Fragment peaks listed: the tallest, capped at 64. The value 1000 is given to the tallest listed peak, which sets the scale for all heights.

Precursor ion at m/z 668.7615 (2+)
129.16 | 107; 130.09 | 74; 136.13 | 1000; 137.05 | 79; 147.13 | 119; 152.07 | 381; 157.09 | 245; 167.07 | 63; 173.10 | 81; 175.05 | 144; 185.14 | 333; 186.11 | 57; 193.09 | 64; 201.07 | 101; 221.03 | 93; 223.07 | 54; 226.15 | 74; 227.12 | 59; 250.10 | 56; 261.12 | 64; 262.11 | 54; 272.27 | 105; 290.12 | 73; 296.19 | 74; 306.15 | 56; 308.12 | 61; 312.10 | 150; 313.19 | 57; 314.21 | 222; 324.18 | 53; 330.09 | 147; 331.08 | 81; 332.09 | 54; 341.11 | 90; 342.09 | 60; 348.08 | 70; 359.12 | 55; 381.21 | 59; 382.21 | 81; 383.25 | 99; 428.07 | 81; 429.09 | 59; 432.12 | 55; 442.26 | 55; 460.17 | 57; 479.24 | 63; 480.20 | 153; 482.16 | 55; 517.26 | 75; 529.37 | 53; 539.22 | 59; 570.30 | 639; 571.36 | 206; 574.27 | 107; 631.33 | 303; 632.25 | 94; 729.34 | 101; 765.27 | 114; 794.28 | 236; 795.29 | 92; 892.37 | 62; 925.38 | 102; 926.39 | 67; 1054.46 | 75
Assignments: y_1 +K at 147.13, y_7 at 729.34, y_8 +Y at 892.37, b_2 +LA at 185.14, b_3 +E at 314.21, y_1-H2O at 129.16, y_4-H3PO4 at 460.17, y_5-H3PO4 at 517.26, y_6-H3PO4 at 574.27, y_7-H3PO4 at 631.33, y_8-H3PO4 at 794.28, y_9-H3PO4 at 925.38, y_10-H3PO4 at 1054.46, b_2-H2O at 167.07, b_3-H2O at 296.19, a_2 at 157.09, immonium Y at 136.13, y_7-H3PO4 isotope at 632.25, y_8-H3PO4 isotope at 795.29, y_9-H3PO4 isotope at 926.39
Best candidate: LAEMYGGGES[+79.9663]DK (very high)
PTMs: phosphorylation on S10
Chemical formula: C52H82N13O24PS
Theoretical neutral mass: 1335.5054 Da
Bonds covered: 5 of 11
Taxon: Mus musculus
Residues whose order the peaks leave open: L1-A2, G6-D11

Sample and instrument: Origin (species): Mus musculus. What were the spectra measured on? Orbitrap Fusion Lumos. Expect fragment mass errors of up to 0.5 m/z.